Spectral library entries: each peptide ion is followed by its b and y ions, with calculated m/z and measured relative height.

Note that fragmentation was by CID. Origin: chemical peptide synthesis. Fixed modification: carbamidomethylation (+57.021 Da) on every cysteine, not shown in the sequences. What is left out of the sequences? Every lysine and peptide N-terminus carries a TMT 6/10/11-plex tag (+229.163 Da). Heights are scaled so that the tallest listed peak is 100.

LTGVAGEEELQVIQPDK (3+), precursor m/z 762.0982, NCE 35
728.450: 100 "b_6" / 588.355: 64 "y_3"
716.414: 18 "y_4" / 829.498: 14 "y_5"
1115.578: 6 "b_9" / 376.276: 5 "y_1"
600.392: 5 "b_4" / 671.429: 4 "b_5"
857.493: 4 "b_7" / 928.567: 4 "y_6"
1228.662: 3 "b_10" / 1356.721: 3 "b_11"
358.711: 2 "y_4^2" / 714.401: 2 "y_10^2"
986.536: 2 "b_8" / 1056.625: 2 "y_7"
343.254: 1 "b_1" / 491.303: 1 "y_2"
528.816: 1 "y_7^2" / 1455.789: 1 "b_12"
1568.873: 1 "b_13"

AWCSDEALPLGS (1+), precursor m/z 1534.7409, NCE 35
1162.540: 100 "b_8" / 1049.456: 42 "b_7"
849.376: 20 "b_5" / 978.419: 15 "b_6"
1372.677: 12 "b_10" / 1429.698: 9 "b_11"
647.317: 2 "b_3" / 734.349: 2 "b_4"
1048.462: 2 "y_10" / 1259.593: 2 "b_9"

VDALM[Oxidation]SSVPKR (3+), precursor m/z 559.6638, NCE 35
444.266: 100 "b_2" / 532.377: 100 "y_2"
728.498: 100 "y_4" / 515.303: 50 "b_3"
617.363: 50 "y_9^2"

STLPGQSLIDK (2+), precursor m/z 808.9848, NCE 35
1086.636: 100 "y_8" / 531.334: 47 "b_3"
1241.694: 47 "b_10" / 376.276: 46 "y_1"
418.250: 27 "b_2" / 491.303: 13 "y_2"
1126.667: 10 "b_9" / 604.387: 9 "y_3"
317.202: 7 "b_1" / 1199.720: 7 "y_9"
1300.767: 7 "y_10" / 1013.583: 6 "b_8"
717.471: 5 "y_4" / 989.583: 5 "y_7"
900.499: 4 "b_7" / 685.408: 3 "b_5"
543.821: 2 "y_8^2" / 600.363: 2 "y_9^2"
813.467: 2 "b_6" / 932.561: 2 "y_6"
628.387: 1 "b_4"

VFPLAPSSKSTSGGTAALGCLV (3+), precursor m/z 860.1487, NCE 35
1066.112: 100 "b_18^2" / 1009.570: 78 "b_17^2"
974.051: 53 "b_16^2" / 830.987: 29 "b_12^2"
693.431: 24 "b_9^2" / 911.483: 21 "y_17^2"
757.481: 19 "b_5" / 938.533: 18 "b_15^2"
1174.638: 17 "b_20^2" / 787.471: 12 "b_11^2"
1094.623: 12 "b_19^2" / 561.307: 11 "y_5"
632.344: 11 "y_6" / 736.948: 9 "b_10^2"
888.009: 8 "b_14^2" / 448.222: 6 "y_4"
686.444: 5 "b_4" / 703.381: 5 "y_7"
918.471: 5 "y_10" / 947.001: 5 "y_18^2"
1052.069: 5 "y_20^2" / 1125.604: 5 "y_21^2"
804.428: 4 "y_8" / 819.440: 4 "y_15^2"
1005.503: 4 "y_11" / 1193.583: 3 "y_13"
329.239: 2 "b_1" / 391.201: 2 "y_3"
476.307: 2 "b_2" / 775.924: 2 "y_14^2"
1106.551: 2 "y_12"

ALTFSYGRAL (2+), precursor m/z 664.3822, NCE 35
563.316: 100 "b_8^2" / 598.835: 62 "b_9^2"
914.473: 46 "y_8" / 749.440: 34 "b_5"
1027.557: 34 "y_9" / 515.339: 32 "b_3"
301.207: 29 "b_1" / 813.425: 26 "y_7"
414.291: 24 "b_2" / 912.503: 24 "b_6"
969.524: 18 "b_7" / 579.325: 11 "y_5"
457.740: 8 "y_8^2" / 416.262: 6 "y_4"
514.282: 3 "y_9^2" / 407.216: 2 "y_7^2"
359.240: 1 "y_3"

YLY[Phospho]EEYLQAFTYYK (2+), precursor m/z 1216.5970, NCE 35
1411.638: 100 "b_8" / 1021.556: 99 "y_6"
1283.580: 93 "b_7" / 1170.496: 84 "b_6"
1149.614: 81 "y_7" / 950.518: 79 "y_5"
803.450: 63 "y_4" / 1007.432: 63 "b_5"
1262.698: 63 "y_8" / 1425.762: 55 "y_9"
1482.676: 55 "b_9" / 539.339: 43 "y_2"
702.402: 40 "y_3" / 1629.744: 37 "b_10"
376.276: 34 "y_1" / 878.390: 31 "b_4"
506.318: 21 "b_2" / 1554.804: 20 "y_10"
393.234: 16 "b_1" / 1683.847: 16 "y_11"
749.347: 15 "b_3" / 1926.876: 8 "y_12"
1020.484: 6 "y_13^2" / 842.427: 5 "y_11^2"
1893.855: 3 "b_12" / 631.853: 2 "y_8^2"
1730.792: 2 "b_11"

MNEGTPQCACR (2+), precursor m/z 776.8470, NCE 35
762.365: 100 "b_5" / 949.398: 62 "y_8"
791.329: 59 "y_6" / 604.296: 52 "b_3"
1192.483: 38 "y_10" / 361.211: 24 "b_1"
475.254: 24 "b_2" / 566.217: 24 "y_4"
1078.440: 24 "y_9" / 1378.575: 24 "b_10"
661.318: 21 "b_4" / 987.477: 17 "b_7"
1218.544: 10 "b_9" / 694.276: 7 "y_5"
859.418: 7 "b_6" / 892.376: 7 "y_7"
335.150: 3 "y_2" / 1147.507: 3 "b_8"